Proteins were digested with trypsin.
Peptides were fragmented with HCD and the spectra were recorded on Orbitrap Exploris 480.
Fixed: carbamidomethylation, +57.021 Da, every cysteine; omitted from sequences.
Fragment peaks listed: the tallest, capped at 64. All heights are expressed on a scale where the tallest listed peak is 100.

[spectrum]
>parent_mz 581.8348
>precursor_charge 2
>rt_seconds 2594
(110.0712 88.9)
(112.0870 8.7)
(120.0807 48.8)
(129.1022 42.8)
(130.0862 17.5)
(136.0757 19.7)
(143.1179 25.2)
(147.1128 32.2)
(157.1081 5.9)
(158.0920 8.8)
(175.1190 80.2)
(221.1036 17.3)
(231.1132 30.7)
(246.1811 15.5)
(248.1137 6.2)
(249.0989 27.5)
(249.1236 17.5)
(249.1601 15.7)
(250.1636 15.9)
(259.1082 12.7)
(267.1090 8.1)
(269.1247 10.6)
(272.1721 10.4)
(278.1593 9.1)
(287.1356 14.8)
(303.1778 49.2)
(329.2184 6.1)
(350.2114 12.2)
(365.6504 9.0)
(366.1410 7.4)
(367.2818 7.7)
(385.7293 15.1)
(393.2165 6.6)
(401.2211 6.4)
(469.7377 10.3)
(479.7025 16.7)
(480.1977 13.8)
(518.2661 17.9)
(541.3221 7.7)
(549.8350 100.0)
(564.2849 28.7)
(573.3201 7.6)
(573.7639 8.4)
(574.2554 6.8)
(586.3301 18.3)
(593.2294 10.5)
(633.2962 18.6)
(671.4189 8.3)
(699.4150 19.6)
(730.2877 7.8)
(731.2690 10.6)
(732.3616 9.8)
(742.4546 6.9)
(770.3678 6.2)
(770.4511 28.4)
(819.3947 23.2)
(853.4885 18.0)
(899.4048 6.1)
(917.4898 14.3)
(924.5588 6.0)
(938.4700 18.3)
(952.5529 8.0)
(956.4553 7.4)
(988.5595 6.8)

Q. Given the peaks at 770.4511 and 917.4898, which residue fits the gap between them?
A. A gap of 147.0387 fits methionine (M) with oxidation, residue mass 147.0354.

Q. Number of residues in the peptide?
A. It has 11 residues.

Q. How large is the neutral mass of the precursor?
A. First m/z − 1.00728, then × 2: 1161.655 Da.

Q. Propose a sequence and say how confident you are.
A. RTGGTIIAM[+15.9949]VK
ID confidence: 99%

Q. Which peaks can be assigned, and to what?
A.
112.0870: imm R-NH3
129.1022: y1-H2O
130.0862: y1-NH3
147.1128: y1
246.1811: y2
329.2184: y3-CH4SO
350.2114: b7^2
385.7293: b8^2
393.2165: y3
549.8350: p-CH4SO^2
573.3201: p-NH3^2
586.3301: b6
671.4189: a7
699.4150: b7
742.4546: a8
770.4511: b8
853.4885: b9-CH4SO
917.4898: b9
952.5529: b10-CH4SO

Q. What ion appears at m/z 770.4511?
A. m/z 770.4511 = b8; the first 8 residues (RTGGTIIA), charge 1+.

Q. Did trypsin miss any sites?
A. 1 left uncut: after R1.

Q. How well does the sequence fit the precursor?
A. Theoretical m/z = 581.8343, thus error = +0.9 ppm.

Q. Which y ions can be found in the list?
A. y1, y2 and y3.